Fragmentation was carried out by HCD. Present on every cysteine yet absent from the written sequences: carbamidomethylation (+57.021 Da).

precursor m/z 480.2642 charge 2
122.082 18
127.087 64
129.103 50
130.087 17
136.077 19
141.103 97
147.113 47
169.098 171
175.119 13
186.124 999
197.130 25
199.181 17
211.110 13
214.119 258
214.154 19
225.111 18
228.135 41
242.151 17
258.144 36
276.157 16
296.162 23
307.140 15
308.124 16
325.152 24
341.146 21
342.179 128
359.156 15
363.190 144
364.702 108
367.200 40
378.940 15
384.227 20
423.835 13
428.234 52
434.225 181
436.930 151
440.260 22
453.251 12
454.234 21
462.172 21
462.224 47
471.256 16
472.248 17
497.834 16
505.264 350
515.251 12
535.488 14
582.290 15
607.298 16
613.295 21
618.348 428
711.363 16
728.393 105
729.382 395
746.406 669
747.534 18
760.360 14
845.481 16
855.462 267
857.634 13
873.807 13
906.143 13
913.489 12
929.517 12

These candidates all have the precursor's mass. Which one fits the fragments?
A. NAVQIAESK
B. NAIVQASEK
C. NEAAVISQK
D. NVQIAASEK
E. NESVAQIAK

Result: D, NVQIAASEK.

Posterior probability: 99%
Fragment ions: 129.10 (y1-H2O); 130.09 (y1-NH3); 147.11 (y1); 186.12 (a2); 214.12 (b2); 214.15 (int(QI-CO)); 228.14 (int(VQ)); 242.15 (int(QI)); 258.14 (y2-H2O); 276.16 (y2); 325.15 (b3-NH3); 342.18 (b3); 359.16 (int(AASE)); 363.19 (y3); 364.70 (y7-H2O 2+); 384.23 (int(QIAA)); 434.23 (y4); 471.26 (prec-H2O 2+); 505.26 (y5); 618.35 (y6); 728.39 (y7-H2O); 729.38 (y7-NH3); 746.41 (y7); 845.48 (y8)